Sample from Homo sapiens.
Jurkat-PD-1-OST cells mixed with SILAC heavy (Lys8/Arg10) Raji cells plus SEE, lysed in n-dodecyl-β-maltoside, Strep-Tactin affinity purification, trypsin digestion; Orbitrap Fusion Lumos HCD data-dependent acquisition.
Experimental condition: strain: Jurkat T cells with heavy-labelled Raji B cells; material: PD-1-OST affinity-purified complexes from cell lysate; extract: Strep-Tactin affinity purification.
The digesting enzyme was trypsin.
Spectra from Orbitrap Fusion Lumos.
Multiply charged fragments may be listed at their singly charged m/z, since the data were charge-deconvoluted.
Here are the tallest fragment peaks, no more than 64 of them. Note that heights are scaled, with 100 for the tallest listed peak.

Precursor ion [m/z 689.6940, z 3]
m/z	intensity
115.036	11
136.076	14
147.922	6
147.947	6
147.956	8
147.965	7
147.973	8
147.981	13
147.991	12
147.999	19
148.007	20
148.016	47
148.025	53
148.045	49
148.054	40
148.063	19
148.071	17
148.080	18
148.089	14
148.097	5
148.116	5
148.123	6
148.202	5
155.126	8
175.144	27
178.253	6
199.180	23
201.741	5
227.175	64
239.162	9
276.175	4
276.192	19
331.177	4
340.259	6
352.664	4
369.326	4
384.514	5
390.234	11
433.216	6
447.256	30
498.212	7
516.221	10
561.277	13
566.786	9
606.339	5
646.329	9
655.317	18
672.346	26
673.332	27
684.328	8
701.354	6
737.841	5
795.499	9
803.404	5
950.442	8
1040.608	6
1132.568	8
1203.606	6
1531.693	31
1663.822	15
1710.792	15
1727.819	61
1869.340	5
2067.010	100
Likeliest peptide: LILPVGPAGGNQM[Oxidation]LEQYDK[Label:13C(6)15N(2)]
Confidence in the match: firm
Modified residues: oxidation on M13 and a heavy SILAC label on K19; Formula: C85[13C]6H147N21[15N]2O29S; Calculated monoisotopic mass: 2066.0598 Da; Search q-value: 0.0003; Protein match: Protein-L-isoaspartate(D-aspartate) O-methyltransferase (PCMT1, P22061); Precursor neutral mass: 2066.060 Da; Order taken from the database: P4-V5, P7-Q12, L14-E15, Y17-D18
Ions assigned: {"136.076": "imm Y", "155.126": "y1", "199.180": "a2", "227.175": "b2", "340.259": "b3", "433.216": "y3", "561.277": "y4", "737.841": "y13++", "803.404": "y6", "950.442": "y7", "1531.693": "y14", "1663.822": "y16-CH4SO", "1710.792": "y16-NH3", "1727.819": "y16"}